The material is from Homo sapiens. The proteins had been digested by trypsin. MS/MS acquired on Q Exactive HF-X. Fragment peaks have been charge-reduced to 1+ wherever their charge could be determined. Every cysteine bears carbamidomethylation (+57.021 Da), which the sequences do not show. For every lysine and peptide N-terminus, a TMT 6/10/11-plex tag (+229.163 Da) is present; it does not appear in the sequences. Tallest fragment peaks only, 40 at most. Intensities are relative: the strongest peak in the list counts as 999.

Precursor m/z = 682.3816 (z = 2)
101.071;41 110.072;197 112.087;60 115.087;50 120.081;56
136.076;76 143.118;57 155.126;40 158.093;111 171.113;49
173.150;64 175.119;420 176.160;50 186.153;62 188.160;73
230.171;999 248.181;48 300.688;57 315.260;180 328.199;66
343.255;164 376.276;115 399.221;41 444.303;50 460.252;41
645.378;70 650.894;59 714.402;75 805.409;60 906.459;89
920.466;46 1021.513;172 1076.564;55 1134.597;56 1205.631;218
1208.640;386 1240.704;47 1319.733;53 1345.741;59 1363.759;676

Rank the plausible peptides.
{"ITSNCTIGLR": "confident"}

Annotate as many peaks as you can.
230.171 is intact tag, 1363.759 is precursor, 175.119 is y1, 315.260 is a1, 1021.513 is y9, 343.255 is b1, 158.093 is y1-17, 906.459 is b6, 645.378 is b4, 328.199 is y3-17, 112.087 is R-17 immonium, 805.409 is b5, 1076.564 is b8, 444.303 is b2, 920.466 is y8

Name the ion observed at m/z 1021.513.
Peak at m/z 1021.513, assigned y9: the last 9 residues (TSNCTIGLR), charge 1+.